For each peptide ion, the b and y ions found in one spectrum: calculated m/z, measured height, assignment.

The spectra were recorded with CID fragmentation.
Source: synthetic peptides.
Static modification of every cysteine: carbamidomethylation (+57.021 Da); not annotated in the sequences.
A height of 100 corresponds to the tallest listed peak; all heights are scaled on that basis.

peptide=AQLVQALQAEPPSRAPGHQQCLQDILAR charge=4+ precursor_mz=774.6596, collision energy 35
| 313.187 | 8 | b3
| 412.255 | 6 | b4
| 472.324 | 2 | y4
| 540.314 | 2 | b5
| 611.351 | 4 | b6
| 649.671 | 1 | y17^3+
| 682.022 | 100 | y18^3+
| 691.354 | 1 | y11^2+
| 703.371 | 1 | b20^3+
| 719.865 | 3 | y12^2+
| 724.435 | 3 | b7
| 725.036 | 30 | y19^3+
| 745.410 | 1 | b14^2+
| 748.715 | 18 | y20^3+
| 756.715 | 5 | b21^3+
| 791.401 | 12 | y21^3+
| 828.494 | 1 | y7
| 829.455 | 49 | b16^2+
| 837.096 | 1 | b23^3+
| 852.494 | 37 | b8
| 875.438 | 1 | b24^3+
| 895.461 | 75 | y24^3+
| 923.531 | 4 | b9
| 925.476 | 2 | y16^2+
| 926.495 | 2 | b18^2+
| 928.484 | 72 | y25^3+
| 950.828 | 1 | b26^3+
| 966.179 | 84 | y26^3+
| 974.003 | 2 | y17^2+
| 988.524 | 2 | y8
| 1022.529 | 21 | y18^2+
| 1052.573 | 10 | b10
| 1054.553 | 2 | b20^2+
| 1087.050 | 3 | y19^2+
| 1122.569 | 4 | y20^2+
| 1186.598 | 2 | y21^2+

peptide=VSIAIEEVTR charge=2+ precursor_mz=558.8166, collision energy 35
| 175.119 | 5 | y1
| 187.108 | 6 | b2
| 276.167 | 23 | y2
| 300.192 | 10 | b3
| 371.229 | 32 | b4
| 373.706 | 3 | y6^2+
| 375.235 | 13 | y3
| 465.766 | 80 | y8^2+
| 484.313 | 29 | b5
| 504.278 | 29 | y4
| 509.282 | 4 | y9^2+
| 613.356 | 7 | b6
| 633.320 | 100 | y5
| 742.398 | 5 | b7
| 746.404 | 85 | y6
| 817.441 | 75 | y7
| 841.467 | 8 | b8
| 930.525 | 25 | y8
| 942.514 | 4 | b9
| 1017.557 | 7 | y9

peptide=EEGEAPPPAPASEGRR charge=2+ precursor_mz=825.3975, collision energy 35
| 388.242 | 6 | y3
| 470.752 | 4 | y9^2+
| 519.278 | 8 | y10^2+
| 567.804 | 61 | y11^2+
| 603.323 | 47 | y12^2+
| 604.316 | 21 | y5
| 667.844 | 3 | y13^2+
| 675.353 | 2 | y6
| 696.355 | 100 | y14^2+
| 710.299 | 1 | b7
| 738.342 | 2 | b15^2+
| 760.876 | 52 | y15^2+
| 772.406 | 6 | y7
| 807.352 | 21 | b8
| 843.443 | 1 | y8
| 878.389 | 4 | b9
| 940.496 | 6 | y9
| 1037.549 | 8 | y10
| 1134.601 | 6 | y11
| 1262.554 | 3 | b13
| 1475.676 | 8 | b15

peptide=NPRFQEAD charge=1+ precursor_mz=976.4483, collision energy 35
| 368.204 | 7 | b3
| 515.273 | 11 | b4
| 609.251 | 7 | y5
| 643.331 | 16 | b5
| 765.353 | 100 | y6
| 772.374 | 67 | b6
| 843.411 | 90 | b7
| 862.405 | 20 | y7

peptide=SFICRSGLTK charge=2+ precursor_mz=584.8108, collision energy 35
| 235.108 | 28 | b2
| 248.160 | 22 | y2
| 348.192 | 8 | b3
| 361.245 | 2 | y3
| 376.181 | 2 | b6^2+
| 404.692 | 1 | b7^2+
| 411.219 | 13 | y7^2+
| 418.266 | 14 | y4
| 461.234 | 2 | b8^2+
| 467.761 | 100 | y8^2+
| 505.298 | 16 | y5
| 508.222 | 2 | b4
| 511.758 | 3 | b9^2+
| 541.295 | 14 | y9^2+
| 661.399 | 20 | y6
| 664.324 | 17 | b5
| 751.356 | 13 | b6
| 808.377 | 14 | b7
| 821.430 | 68 | y7
| 921.461 | 92 | b8
| 934.514 | 59 | y8
| 1022.509 | 77 | b9

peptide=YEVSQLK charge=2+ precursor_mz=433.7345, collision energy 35
| 147.113 | 1 | y1
| 260.197 | 2 | y2
| 293.113 | 55 | b2
| 388.255 | 2 | y3
| 392.182 | 7 | b3
| 475.287 | 21 | y4
| 574.356 | 100 | y5
| 703.398 | 8 | y6

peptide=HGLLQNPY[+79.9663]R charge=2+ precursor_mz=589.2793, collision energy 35
| 175.119 | 3 | y1
| 195.088 | 30 | b2
| 308.172 | 38 | b3
| 379.155 | 1 | y5^2+
| 418.149 | 5 | y2
| 421.256 | 34 | b4
| 435.697 | 4 | y6^2+
| 492.239 | 2 | y7^2+
| 515.201 | 85 | y3
| 520.750 | 10 | y8^2+
| 549.314 | 100 | b5
| 629.244 | 65 | y4
| 663.357 | 53 | b6
| 757.303 | 11 | y5
| 760.410 | 3 | b7
| 870.387 | 86 | y6
| 983.471 | 55 | y7
| 1003.440 | 14 | b8
| 1040.492 | 60 | y8

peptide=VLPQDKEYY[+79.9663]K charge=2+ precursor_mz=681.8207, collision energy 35
| 527.218 | 5 | y7^2+
| 553.298 | 2 | b5
| 575.744 | 100 | y8^2+
| 632.286 | 3 | y9^2+
| 810.436 | 4 | b7
| 925.370 | 2 | y6
| 1150.482 | 7 | y8

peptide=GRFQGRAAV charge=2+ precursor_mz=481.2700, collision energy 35
| 189.123 | 7 | y2
| 214.130 | 21 | b2
| 351.693 | 79 | b6^2+
| 361.198 | 14 | b3
| 374.709 | 7 | y7^2+
| 387.212 | 21 | b7^2+
| 416.262 | 7 | y4
| 422.730 | 50 | b8^2+
| 452.759 | 7 | y8^2+
| 473.283 | 100 | y5
| 489.257 | 14 | b4
| 601.342 | 29 | y6
| 748.410 | 79 | y7

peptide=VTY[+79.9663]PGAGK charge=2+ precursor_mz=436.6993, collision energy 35
| 147.113 | 3 | y1
| 201.123 | 26 | b2
| 204.134 | 2 | y2
| 275.171 | 2 | y3
| 332.193 | 2 | y4
| 336.641 | 4 | y6^2+
| 387.165 | 52 | y7^2+
| 429.246 | 89 | y5
| 444.153 | 9 | b3
| 541.206 | 5 | b4
| 598.227 | 3 | b5
| 669.264 | 3 | b6
| 672.275 | 100 | y6
| 726.286 | 9 | b7
| 773.323 | 38 | y7

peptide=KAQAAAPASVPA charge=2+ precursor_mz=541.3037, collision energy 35
| 187.108 | 38 | y2
| 355.203 | 5 | b8^2+
| 399.235 | 4 | b4
| 448.253 | 9 | b10^2+
| 470.272 | 6 | b5
| 496.780 | 18 | b11^2+
| 612.335 | 4 | y7
| 638.362 | 1 | b7
| 683.372 | 2 | y8
| 709.399 | 2 | b8
| 796.431 | 2 | b9
| 895.500 | 100 | b10